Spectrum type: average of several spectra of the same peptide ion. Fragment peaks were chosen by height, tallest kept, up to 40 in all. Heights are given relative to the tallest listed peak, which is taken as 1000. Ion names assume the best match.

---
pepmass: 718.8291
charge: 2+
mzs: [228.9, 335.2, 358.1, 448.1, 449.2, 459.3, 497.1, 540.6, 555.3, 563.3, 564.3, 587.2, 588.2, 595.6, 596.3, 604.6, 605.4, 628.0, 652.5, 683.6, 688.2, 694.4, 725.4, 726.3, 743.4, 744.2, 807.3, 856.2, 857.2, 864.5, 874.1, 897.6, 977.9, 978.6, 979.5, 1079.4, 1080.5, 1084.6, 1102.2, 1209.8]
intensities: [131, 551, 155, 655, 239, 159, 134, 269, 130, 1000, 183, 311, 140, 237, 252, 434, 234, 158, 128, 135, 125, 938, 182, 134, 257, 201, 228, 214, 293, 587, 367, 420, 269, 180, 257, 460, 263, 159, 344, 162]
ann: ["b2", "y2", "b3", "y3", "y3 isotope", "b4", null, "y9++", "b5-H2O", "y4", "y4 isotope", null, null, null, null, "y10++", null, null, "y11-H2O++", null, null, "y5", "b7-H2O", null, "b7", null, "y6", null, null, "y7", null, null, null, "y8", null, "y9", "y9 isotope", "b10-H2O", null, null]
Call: DIETNGIMDIC[+57.0215]R
Conf.: 99%
PTMs: carbamidomethylation on C11; Formula: C57H97N17O22S2; Source protein: Pyridoxal reductase (plr1, O14295); Position in protein: 182-193; Taxon: Schizosaccharomyces pombe; Order not fixed by the main ion series: D1-I2, C11-R12

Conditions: In terms of species, the sample is from Schizosaccharomyces pombe. Fragmentation used: CID. MS2 resolution: low (0.5 m/z tolerance).